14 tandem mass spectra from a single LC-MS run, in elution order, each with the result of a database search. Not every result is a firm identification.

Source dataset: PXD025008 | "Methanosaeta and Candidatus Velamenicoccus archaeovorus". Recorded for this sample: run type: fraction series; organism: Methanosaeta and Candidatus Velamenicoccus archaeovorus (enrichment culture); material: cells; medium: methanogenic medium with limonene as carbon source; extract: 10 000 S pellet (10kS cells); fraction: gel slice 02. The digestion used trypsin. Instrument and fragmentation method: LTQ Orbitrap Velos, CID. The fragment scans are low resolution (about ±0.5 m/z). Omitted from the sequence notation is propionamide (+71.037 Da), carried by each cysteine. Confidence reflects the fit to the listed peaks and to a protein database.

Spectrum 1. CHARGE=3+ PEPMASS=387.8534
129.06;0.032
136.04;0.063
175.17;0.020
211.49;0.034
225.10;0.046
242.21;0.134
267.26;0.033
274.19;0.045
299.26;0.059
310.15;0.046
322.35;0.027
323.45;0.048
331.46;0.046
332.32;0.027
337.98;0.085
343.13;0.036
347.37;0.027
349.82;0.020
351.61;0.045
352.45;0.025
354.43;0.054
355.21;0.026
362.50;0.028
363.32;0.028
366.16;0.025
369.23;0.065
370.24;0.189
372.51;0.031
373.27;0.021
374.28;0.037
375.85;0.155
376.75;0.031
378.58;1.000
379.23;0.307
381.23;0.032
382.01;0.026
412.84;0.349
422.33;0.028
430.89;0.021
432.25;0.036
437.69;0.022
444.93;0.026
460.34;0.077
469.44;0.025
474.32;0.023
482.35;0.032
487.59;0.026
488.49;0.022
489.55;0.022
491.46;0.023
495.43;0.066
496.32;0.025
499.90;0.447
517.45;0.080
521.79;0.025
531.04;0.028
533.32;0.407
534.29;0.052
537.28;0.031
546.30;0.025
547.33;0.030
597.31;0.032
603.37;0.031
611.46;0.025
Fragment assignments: 175.17 y1, 337.98 b2, 412.84 y7++, 460.34 y4, 499.90 y8++, 597.31 y5
Suggested sequence: YCVQHGEVR
Probability: 0.90
Order taken from the database: V3-Q4, G6-V8

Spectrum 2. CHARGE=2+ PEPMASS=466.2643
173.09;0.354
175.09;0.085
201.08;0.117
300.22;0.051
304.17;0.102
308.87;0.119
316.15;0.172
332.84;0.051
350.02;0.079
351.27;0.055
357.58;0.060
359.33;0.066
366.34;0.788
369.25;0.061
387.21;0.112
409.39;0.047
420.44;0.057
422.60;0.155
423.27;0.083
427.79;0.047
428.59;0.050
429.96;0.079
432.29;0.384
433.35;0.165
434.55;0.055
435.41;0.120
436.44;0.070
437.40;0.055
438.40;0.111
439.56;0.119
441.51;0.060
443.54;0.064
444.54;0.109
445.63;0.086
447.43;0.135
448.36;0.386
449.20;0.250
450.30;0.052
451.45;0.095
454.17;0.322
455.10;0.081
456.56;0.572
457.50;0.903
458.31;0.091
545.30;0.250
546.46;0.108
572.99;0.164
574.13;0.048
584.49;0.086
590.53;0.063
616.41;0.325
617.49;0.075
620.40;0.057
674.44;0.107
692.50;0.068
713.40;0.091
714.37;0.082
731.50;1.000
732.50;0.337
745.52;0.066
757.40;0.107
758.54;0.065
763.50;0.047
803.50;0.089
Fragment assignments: 173.09 a2, 175.09 y1, 201.08 b2, 304.17 y2, 308.87 y5++, 316.15 b3, 366.34 y6++, 369.25 b4-H2O, 387.21 b4, 432.29 y3, 457.50 precursor-H2O++, 545.30 y4, 546.46 y4 13C, 616.41 y5, 617.49 y5 13C, 713.40 y6-H2O, 731.50 y6, 732.50 y6 13C, 757.40 b7, 758.54 b7 13C
Suggested sequence: SIDALKER
Probability: 0.99
Order taken from the database: S1-I2

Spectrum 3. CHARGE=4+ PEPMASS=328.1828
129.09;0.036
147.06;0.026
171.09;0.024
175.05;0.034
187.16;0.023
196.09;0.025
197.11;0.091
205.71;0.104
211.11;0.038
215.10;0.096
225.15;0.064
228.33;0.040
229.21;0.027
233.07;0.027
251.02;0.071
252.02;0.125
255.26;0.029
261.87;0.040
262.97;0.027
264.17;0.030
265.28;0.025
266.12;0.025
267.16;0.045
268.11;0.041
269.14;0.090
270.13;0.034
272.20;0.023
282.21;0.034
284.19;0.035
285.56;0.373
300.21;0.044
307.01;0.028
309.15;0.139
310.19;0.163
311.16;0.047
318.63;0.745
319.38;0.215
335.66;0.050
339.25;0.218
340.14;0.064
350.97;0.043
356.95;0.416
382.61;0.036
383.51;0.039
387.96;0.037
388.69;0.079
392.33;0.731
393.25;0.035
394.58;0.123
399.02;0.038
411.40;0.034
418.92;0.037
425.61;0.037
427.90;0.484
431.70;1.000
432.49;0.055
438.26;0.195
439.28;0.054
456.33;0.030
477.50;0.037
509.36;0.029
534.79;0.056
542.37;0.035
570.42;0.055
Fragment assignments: 147.06 y1, 285.56 y7+++, 318.63 y8+++, 339.25 b3-H2O, 356.95 y9+++ or b3, 392.33 y6++, 394.58 y10+++, 427.90 y7++, 438.26 b4-H2O, 456.33 b4
Suggested sequence: QLDVALKEHEK
Probability: 0.95
Order taken from the database: L2-D3, L6-E10

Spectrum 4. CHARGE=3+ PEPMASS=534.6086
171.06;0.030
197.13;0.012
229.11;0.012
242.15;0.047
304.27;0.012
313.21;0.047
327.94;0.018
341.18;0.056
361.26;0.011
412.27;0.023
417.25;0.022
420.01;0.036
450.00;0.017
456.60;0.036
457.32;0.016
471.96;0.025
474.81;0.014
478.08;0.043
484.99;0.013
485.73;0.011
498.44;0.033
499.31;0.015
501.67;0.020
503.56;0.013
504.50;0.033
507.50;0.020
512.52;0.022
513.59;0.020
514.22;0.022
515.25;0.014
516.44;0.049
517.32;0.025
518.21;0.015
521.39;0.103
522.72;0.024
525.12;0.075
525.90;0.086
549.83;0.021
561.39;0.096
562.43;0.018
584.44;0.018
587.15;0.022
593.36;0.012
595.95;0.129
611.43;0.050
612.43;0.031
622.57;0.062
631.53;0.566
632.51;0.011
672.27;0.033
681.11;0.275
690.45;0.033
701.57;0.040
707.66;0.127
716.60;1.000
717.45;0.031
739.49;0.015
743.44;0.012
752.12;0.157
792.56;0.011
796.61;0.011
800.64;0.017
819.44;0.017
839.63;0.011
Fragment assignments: no assignments
Suggested sequence: no confident match

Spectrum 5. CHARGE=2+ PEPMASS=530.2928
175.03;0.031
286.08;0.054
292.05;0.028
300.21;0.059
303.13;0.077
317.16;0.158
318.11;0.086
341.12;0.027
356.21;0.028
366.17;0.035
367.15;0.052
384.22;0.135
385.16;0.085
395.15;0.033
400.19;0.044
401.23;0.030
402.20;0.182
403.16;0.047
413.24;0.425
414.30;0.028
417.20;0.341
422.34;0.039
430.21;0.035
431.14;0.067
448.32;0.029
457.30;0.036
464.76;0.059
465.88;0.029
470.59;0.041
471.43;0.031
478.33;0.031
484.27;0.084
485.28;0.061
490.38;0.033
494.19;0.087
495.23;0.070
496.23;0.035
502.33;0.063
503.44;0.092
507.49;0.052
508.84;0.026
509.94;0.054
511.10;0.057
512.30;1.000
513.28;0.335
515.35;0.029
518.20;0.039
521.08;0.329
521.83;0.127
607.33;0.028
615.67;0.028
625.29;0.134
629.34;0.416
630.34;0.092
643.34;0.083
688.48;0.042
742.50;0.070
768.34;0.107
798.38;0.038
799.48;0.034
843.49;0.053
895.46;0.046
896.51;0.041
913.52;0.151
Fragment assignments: 286.08 y2-NH3, 303.13 y2, 318.11 b3, 400.19 y3-NH3, 413.24 b4-H2O or y7-H2O++, 417.20 y3, 431.14 b4, 512.30 b5-H2O, 513.28 b5-H2O 13C, 521.08 precursor-H2O++, 625.29 b6-H2O, 629.34 y5, 630.34 y5 13C, 643.34 b6, 742.50 y6, 843.49 y7, 895.46 b8-H2O, 913.52 b8
Suggested sequence: ESTLVLNRQ
Probability: 0.98
Order taken from the database: E1-S2, V5-L6

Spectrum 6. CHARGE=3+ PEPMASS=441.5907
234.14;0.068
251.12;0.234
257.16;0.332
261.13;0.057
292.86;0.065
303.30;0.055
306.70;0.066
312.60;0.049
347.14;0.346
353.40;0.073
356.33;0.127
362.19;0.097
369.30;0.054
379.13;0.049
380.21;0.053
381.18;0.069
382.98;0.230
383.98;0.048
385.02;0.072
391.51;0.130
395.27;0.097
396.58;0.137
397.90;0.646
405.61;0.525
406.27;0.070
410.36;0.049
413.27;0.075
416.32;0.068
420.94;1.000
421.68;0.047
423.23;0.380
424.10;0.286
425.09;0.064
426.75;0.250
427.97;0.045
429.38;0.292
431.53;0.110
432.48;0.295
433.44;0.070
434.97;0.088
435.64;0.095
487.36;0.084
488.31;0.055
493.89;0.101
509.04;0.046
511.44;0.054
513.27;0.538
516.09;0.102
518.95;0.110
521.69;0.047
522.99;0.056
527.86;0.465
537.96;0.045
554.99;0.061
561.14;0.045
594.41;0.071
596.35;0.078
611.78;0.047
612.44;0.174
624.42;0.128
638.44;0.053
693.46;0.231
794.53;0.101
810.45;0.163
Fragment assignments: 251.12 b2, 257.16 y4++, 303.30 y2, 306.70 b5++, 356.33 y6++, 380.21 b3-H2O, 405.61 b7++, 416.32 y3, 435.64 precursor-H2O+++, 513.27 y4, 612.44 b5, 810.45 b7
Suggested sequence: IHFITPTPIQR
Probability: 0.95
Order taken from the database: I1-H2, F3-T5, P6-T7, Q10-R11

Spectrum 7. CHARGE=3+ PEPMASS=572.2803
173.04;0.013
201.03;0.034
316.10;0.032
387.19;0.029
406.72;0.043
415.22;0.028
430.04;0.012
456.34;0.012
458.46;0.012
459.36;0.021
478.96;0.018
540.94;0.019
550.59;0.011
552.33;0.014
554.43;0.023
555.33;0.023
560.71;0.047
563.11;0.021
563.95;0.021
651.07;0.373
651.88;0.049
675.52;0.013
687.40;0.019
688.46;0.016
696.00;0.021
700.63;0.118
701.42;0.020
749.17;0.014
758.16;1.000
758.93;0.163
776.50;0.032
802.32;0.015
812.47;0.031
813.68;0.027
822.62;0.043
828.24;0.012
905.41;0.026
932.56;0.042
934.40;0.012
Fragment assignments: 201.03 b2, 316.10 b3, 387.19 a4, 415.22 b4, 459.36 y8++, 651.07 y11++, 700.63 y12++, 758.16 y13++, 822.62 y14++
Suggested sequence: AEDVYGYTRDELVGK
Probability: 0.90
Order taken from the database: Y5-Y7, T8-K15

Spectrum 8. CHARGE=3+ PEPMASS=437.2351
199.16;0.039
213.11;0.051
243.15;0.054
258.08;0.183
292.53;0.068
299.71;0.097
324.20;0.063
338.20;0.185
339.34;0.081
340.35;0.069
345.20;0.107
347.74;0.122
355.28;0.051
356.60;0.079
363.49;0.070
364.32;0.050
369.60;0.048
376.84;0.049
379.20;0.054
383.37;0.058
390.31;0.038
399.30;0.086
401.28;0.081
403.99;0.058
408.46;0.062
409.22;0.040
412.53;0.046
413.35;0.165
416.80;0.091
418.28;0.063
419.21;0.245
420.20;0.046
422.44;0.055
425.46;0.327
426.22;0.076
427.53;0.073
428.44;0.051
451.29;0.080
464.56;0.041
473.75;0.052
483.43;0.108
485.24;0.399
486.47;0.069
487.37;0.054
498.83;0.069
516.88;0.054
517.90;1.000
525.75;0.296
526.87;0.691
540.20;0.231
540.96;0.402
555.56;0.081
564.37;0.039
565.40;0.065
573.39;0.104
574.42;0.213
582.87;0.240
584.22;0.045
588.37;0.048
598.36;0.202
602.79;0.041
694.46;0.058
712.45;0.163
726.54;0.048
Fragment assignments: no assignments
Suggested sequence: not identified

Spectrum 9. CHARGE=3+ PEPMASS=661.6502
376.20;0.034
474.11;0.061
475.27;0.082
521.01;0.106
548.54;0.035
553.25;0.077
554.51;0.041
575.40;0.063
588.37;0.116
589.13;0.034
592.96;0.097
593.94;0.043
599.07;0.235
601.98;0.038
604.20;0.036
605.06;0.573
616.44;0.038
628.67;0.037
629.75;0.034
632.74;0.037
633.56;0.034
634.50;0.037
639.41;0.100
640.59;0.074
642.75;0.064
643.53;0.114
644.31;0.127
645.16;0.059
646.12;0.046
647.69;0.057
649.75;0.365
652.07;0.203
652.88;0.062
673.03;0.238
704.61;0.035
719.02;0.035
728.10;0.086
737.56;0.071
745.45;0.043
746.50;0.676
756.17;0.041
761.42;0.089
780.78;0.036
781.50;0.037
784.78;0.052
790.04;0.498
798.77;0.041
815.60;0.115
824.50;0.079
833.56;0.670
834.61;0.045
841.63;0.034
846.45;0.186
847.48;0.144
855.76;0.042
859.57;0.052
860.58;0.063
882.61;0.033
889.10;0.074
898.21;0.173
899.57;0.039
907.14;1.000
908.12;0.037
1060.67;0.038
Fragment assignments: 553.25 y5, 605.06 y17+++, 639.41 b6, 644.31 y12++, 673.03 y13++, 746.50 y14++, 790.04 y15++, 833.56 y16++, 907.14 y17++
Suggested sequence: GIFSSFGTQAM(ox)TADGAIHR
Probability: 0.90
Order taken from the database: G1-I2, T8-D14, G15-R19

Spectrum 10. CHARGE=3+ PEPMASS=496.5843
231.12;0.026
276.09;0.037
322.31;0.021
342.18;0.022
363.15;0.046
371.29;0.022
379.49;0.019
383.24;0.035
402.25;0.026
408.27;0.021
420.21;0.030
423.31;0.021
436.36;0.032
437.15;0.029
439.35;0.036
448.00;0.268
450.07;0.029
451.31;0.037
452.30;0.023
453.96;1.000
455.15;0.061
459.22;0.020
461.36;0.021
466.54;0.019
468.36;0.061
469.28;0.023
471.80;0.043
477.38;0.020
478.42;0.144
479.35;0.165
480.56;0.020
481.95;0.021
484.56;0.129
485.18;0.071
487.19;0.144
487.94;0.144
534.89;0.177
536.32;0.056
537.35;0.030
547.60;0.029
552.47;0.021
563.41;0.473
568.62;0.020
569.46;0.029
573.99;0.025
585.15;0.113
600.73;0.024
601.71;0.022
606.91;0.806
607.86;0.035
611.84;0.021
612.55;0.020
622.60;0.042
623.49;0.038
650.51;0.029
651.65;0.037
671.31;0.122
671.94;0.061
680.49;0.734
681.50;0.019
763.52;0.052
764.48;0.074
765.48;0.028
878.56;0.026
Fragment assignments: 276.09 b3, 363.15 b4, 420.21 b5, 448.00 y13-H2O+++, 453.96 y13+++, 459.22 y3, 534.89 y10++, 563.41 y11++, 606.91 y12++, 671.31 y13-H2O++, 680.49 y13++
Suggested sequence: GAFSGPAAADALFHR
Probability: 0.95
Order taken from the database: G1-A2, P6-L12, F13-R15

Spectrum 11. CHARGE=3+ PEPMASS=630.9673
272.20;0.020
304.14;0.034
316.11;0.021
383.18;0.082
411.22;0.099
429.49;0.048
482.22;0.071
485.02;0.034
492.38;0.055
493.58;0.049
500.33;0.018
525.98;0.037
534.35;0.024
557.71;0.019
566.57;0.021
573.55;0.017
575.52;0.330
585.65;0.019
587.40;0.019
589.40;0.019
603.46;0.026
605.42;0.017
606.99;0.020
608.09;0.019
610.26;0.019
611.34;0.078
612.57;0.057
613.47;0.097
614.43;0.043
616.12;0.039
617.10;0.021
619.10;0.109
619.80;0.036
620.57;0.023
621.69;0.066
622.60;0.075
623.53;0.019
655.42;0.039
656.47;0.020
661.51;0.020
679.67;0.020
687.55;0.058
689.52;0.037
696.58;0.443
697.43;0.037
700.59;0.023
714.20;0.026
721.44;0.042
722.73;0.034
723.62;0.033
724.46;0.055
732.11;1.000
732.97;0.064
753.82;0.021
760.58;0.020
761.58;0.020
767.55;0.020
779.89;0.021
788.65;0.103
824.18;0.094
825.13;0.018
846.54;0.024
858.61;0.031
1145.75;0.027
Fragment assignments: 272.20 y2, 316.11 b3, 411.22 b4-H2O, 429.49 b4, 492.38 y4, 500.33 b5, 575.52 y9++, 611.34 b6-H2O, 696.58 y11++, 700.59 b12++, 721.44 y6, 724.46 b7-H2O, 732.11 y12++, 788.65 y13++, 824.18 y14++, 858.61 y7
Suggested sequence: EDAIAEIYQHTQGYPR
Probability: 0.90
Order taken from the database: E1-D2, E6-I7, Y8-Q9, T11-Q12, G13-Y14, P15-R16

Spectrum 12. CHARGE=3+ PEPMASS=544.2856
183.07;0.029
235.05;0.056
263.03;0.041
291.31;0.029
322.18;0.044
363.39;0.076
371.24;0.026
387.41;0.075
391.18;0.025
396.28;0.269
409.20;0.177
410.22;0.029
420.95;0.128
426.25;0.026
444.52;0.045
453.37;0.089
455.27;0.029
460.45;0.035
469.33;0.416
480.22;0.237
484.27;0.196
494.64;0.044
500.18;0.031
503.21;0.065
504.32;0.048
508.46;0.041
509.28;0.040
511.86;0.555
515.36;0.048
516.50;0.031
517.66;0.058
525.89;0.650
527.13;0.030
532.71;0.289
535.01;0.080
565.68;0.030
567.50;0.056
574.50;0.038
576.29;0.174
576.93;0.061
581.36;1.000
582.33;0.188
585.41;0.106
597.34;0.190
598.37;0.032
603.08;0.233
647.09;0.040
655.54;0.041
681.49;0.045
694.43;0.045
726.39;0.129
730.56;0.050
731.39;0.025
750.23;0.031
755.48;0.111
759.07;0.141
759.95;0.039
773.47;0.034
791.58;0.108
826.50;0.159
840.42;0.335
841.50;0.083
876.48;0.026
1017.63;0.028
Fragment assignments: no assignments
Suggested sequence: unassigned

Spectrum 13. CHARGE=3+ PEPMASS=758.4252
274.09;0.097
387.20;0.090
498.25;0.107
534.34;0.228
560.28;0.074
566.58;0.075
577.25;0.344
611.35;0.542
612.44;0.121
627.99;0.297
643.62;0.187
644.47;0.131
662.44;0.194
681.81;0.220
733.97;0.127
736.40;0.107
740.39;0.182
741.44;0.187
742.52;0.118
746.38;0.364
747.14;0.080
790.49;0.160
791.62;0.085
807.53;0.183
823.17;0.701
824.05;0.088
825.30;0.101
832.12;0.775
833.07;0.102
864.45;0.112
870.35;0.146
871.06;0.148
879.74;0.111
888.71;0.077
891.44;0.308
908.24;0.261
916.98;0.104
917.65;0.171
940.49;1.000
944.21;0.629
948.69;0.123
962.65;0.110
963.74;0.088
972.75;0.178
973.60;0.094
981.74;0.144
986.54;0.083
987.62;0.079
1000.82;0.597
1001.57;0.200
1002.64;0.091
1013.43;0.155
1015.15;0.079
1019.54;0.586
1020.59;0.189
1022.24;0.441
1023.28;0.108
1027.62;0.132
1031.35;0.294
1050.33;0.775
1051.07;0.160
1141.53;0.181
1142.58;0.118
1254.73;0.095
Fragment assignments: no assignments
Suggested sequence: unidentified

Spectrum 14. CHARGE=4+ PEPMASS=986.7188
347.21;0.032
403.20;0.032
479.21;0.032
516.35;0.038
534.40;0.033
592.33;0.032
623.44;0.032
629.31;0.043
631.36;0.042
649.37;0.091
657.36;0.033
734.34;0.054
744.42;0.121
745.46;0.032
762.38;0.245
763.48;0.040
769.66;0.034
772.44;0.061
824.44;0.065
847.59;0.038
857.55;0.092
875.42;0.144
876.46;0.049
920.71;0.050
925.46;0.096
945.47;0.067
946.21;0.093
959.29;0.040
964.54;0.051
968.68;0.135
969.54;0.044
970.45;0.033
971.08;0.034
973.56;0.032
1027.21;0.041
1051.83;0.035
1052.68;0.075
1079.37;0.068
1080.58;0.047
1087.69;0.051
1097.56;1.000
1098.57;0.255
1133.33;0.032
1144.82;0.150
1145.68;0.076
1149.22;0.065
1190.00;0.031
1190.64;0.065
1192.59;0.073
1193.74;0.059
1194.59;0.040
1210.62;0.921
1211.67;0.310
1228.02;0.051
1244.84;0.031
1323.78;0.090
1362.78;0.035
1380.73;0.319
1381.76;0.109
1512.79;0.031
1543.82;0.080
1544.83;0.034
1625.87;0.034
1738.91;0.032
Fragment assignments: no assignments
Suggested sequence: unassigned